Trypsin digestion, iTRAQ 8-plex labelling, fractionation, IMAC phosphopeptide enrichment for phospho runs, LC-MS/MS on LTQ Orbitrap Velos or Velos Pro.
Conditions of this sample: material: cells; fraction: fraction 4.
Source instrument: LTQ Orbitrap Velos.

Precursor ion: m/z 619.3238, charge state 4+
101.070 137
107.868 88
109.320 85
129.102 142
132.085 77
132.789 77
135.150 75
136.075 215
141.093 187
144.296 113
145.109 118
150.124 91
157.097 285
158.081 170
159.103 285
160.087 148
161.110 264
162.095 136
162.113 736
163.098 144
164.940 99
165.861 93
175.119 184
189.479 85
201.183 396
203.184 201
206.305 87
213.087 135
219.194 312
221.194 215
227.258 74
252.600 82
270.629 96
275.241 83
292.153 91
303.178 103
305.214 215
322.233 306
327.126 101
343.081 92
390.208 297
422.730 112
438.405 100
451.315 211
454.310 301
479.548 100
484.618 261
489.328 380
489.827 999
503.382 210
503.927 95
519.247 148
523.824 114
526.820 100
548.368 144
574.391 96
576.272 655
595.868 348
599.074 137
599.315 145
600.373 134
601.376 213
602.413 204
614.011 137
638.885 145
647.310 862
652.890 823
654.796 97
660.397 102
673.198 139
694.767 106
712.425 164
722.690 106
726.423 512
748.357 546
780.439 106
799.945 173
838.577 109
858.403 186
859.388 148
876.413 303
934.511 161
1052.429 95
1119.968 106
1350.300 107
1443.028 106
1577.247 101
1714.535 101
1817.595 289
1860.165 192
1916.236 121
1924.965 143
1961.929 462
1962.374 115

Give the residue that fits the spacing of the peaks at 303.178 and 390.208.
The gap is 87.030, which matches serine (S), residue mass 87.032.

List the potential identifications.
{"(+304.21)-GIK(+304.21)APDNFM(+15.99)QTAGESGAR": "confident, 99%"}

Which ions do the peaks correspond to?
imm Q: 101.070
y(1): 175.119
y(3): 303.178
whole tag: 305.214
PDN internal: 327.126
y(4): 390.208
b(3)^2: 454.310
b(4)^2: 489.827
y(5): 519.247
y(6): 576.272
b(6)^2: 595.868
y(7): 647.310
b(7)^2: 652.890
b(8)^2: 726.423
y(8): 748.357
b(9)^2: 799.945
y(9)-18: 858.403
y(9)-17: 859.388
y(9): 876.413

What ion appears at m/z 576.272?
The ion y(6) gives the peak at m/z 576.272; it corresponds to the last 6 residues (GESGAR), charge 1+.

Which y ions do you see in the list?
y1, y3, y4, y5, y6, y7, y8 and y9.